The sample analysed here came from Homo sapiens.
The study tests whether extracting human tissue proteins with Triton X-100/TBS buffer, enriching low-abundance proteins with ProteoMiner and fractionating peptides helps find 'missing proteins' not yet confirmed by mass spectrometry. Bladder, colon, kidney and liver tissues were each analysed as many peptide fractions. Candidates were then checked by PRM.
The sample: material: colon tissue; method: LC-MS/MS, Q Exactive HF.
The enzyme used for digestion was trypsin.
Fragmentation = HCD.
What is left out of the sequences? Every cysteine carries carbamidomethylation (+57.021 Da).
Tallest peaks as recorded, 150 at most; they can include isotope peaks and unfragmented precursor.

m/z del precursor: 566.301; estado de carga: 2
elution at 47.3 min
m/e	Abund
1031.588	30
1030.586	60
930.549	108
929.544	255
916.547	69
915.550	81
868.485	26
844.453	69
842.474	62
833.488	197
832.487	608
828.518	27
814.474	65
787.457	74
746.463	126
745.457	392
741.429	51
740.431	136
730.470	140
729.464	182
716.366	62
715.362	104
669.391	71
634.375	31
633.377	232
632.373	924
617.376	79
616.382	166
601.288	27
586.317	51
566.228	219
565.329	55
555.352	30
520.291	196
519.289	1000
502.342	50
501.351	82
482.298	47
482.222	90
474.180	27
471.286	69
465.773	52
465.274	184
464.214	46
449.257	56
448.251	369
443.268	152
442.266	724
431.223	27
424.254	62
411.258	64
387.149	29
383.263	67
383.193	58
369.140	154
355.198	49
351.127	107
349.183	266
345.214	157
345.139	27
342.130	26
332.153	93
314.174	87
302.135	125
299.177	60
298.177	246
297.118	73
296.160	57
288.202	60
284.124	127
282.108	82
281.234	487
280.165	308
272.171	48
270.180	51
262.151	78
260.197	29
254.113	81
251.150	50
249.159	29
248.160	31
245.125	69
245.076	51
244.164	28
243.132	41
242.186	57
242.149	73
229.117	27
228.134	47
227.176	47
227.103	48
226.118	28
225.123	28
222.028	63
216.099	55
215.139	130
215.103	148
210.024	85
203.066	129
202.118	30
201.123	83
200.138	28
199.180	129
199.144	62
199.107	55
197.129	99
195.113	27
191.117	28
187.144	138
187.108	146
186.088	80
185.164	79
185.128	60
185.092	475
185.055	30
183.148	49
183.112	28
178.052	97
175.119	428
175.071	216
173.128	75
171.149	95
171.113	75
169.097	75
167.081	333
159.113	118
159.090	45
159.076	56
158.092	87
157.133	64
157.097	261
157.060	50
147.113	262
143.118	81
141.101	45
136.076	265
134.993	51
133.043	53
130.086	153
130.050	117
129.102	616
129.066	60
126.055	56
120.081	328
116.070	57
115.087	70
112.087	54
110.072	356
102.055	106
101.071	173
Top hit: DSPSLLAVSSR (90%)
Modifications: none
Formula: C47H82N14O18
Matched intensity: 38%
Bonds covered: 9 of 10
Source protein: Myotubularin-related protein 11 (MTMR11, A4FU01)
Residues: 580-590
Measured neutral mass: 1130.587 Da
Assignments: 519.289 y(5), 632.373 y(6), 832.487 y(8), 175.119 y(1), 745.457 y(7), 448.251 y(4), 280.165 internal PSL-H2O, 349.183 y(3), 929.544 y(9), 298.177 internal PSL, 633.377 y(6) 13C, 175.071 a(2), 833.488 y(8) 13C, 520.291 y(5) 13C, 465.274 y(9)++, 369.140 b(4)-H2O, 203.066 b(2), 746.463 y(7) 13C, 930.549 y(9) 13C, 332.153 y(3)-NH3, 482.222 b(5)-H2O, 158.092 y(1)-NH3, 282.108 b(3)-H2O, 262.151 y(2), 245.125 y(2)-NH3, 814.474 y(8)-H2O, 411.258 internal PSLL, 449.257 y(4) 13C, 112.087 immonium R-NH3, 465.773 y(9)++ 13C, 482.298 internal PSLLA, 634.375 y(6) 13C2, 185.055 b(2)-H2O, 387.149 b(4), 431.223 y(4)-NH3